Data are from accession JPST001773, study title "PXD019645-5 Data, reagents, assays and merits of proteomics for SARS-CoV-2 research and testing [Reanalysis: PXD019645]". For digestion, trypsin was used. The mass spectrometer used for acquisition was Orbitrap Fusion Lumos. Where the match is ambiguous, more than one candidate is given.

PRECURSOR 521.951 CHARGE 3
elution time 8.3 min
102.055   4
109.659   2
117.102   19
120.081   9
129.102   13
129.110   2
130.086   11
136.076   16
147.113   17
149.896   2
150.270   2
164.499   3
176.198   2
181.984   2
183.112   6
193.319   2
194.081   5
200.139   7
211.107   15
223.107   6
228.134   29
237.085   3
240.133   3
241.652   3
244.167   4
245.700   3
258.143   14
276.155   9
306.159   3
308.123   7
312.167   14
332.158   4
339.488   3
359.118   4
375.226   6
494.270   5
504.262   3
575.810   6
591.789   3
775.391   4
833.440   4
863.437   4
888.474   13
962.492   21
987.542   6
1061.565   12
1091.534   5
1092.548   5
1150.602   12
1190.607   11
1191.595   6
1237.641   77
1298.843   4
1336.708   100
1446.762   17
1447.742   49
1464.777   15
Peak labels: y1 +K 147.113, y2 +E 276.155, y3 +V 375.226, y4 +E 504.262, y6 +RD 775.391, y7 +I 888.474, y8 +V 987.542, y8^2 494.270, y9 +Y 1150.602, y9^2 575.810, y10 +S 1237.641, y11 +V 1336.708, y12 +Q 1464.777, b2 +VQ 228.134, y1-18 129.102, y1-17 130.086, y2-18 258.143, y12-18 1446.762, y12-17 1447.742, b2-17 211.107, a2 200.139, Imm-E 102.055, Imm-Y 136.076
ID: VQVSYVIRDEVEK
Estimated probability: 0.99
Modifications: none | Chemical formula: C69H114N18O23 | Calculated mass: 1562.8304 Da | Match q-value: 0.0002 | Order not shown by the fragments: R8-D9